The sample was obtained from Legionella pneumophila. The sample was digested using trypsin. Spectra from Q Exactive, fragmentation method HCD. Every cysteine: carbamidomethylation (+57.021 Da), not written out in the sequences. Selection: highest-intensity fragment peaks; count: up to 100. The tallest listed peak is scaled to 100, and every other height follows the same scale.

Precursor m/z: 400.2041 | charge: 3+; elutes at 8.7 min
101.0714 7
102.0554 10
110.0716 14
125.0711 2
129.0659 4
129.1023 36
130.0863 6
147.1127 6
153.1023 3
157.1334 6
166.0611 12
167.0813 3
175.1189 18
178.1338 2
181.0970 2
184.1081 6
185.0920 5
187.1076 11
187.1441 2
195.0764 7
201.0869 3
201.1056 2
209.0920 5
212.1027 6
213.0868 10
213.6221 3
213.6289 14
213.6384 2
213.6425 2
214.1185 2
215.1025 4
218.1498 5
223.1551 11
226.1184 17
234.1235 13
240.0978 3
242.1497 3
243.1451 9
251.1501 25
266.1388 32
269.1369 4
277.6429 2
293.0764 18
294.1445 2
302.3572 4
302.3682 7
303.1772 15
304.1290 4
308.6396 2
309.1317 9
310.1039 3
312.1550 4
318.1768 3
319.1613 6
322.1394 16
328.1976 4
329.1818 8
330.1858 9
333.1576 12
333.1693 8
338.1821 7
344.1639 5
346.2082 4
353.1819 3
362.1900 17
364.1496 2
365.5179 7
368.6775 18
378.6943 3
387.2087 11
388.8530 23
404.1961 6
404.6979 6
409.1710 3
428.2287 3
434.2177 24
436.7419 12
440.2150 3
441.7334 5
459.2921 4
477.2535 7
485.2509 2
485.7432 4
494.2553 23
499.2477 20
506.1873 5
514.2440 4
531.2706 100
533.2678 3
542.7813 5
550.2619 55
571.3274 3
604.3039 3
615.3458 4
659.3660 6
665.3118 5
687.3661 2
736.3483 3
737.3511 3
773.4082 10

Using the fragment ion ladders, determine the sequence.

The neutral mass of the precursor (m/z 400.2041, 3+) is 1197.590 Da.

y-ion ladder, read starting at the C-terminus, from H2O plus a proton (19.018):
y1 175.1189: +156.1011 = R
y2 303.1772: +128.0583 = Q
y3 434.2177: +131.0405 = M
y4 531.2706: +97.0529 = P
y5 659.3660: +128.0954 = K
y6 773.4082: +114.0422 = N
Final y -> MH+: 425.19 = a stretch of undetermined residues

Putting the steps together: <gap 425.19>NKPMQR. This is not a full sequence.

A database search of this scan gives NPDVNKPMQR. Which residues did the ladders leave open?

425.19 Da is NPDV, whose residues add up to 425.191.
Peptide mass: 1197.592 Da (calculated).

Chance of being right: 0.99
Assignments: [(531.27, "y4"), (266.14, "y4^2+"), (434.22, "y3"), (494.26, "y8^2+"), (175.12, "y1"), (362.19, "y9^3+"), (303.18, "y2"), (436.74, "y7^2+"), (387.21, "y6^2+"), (773.41, "y6"), (330.19, "y5^2+"), (101.07, "imm Q"), (195.08, "b2-NH3"), (659.37, "y5"), (184.11, "a2"), (212.10, "b2"), (542.78, "y9^2+"), (514.24, "y4-NH3"), (312.16, "internal PDV"), (485.74, "y8-NH3^2+"), (378.69, "y6-NH3^2+"), (409.17, "b4-NH3"), (428.23, "y7-NH3^2+"), (310.10, "b3-NH3"), (485.25, "y8-H2O^2+")]
Likely co-fragmented peptide: HRADGQAAAEQIQAK [z=4] - y1 147.11, y2 218.15, y3 346.21, y4 459.29, b6 665.31, b7 736.35